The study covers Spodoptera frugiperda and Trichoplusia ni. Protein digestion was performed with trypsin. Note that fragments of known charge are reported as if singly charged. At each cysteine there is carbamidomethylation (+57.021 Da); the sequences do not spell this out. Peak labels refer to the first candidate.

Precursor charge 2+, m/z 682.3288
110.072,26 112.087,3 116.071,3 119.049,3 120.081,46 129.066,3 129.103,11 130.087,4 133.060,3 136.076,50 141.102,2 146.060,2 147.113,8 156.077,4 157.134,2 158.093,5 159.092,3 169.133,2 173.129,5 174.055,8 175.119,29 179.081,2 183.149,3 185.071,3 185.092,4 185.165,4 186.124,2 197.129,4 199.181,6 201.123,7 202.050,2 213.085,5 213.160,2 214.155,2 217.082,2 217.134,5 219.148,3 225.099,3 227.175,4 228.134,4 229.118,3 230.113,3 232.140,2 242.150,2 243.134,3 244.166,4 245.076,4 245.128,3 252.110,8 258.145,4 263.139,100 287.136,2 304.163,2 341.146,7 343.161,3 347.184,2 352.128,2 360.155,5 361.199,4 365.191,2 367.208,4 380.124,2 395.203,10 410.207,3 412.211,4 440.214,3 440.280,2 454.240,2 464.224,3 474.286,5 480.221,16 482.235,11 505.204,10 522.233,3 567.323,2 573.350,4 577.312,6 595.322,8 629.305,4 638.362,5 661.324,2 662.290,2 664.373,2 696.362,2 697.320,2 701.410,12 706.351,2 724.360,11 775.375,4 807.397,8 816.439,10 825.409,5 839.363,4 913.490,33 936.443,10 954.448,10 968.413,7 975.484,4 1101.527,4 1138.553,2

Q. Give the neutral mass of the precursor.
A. 1362.643 Da [(m/z − 1.00728) × 2].

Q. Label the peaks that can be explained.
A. 263.14 (y2); 410.21 (y3); 258.15 (b3); 395.20 (b4); 482.24 (b5); 595.32 (b6); 724.36 (b7); 825.41 (b8); 954.45 (b9); 1101.53 (b10); 245.13 (y2-H2O); 464.22 (b5-H2O); 577.31 (b6-H2O); 706.35 (b7-H2O); 807.40 (b8-H2O); 936.44 (b9-H2O); 367.21 (a4); 454.24 (a5); 567.32 (a6); 696.36 (a7); 110.07 (imm(H)); 120.08 (imm(F))

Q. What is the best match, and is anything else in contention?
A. SGLHSLETEFPF (0.99)

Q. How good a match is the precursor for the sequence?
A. -1.9 ppm, based on a calculated m/z of 682.3301.

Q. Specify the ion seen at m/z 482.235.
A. m/z 482.235 is b5: the first 5 residues (SGLHS), charge 1+.

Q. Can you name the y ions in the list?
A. y2 and y3.

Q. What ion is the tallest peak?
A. m/z 263.139 is identified as y2, representing the last 2 residues (PF), charge 1+.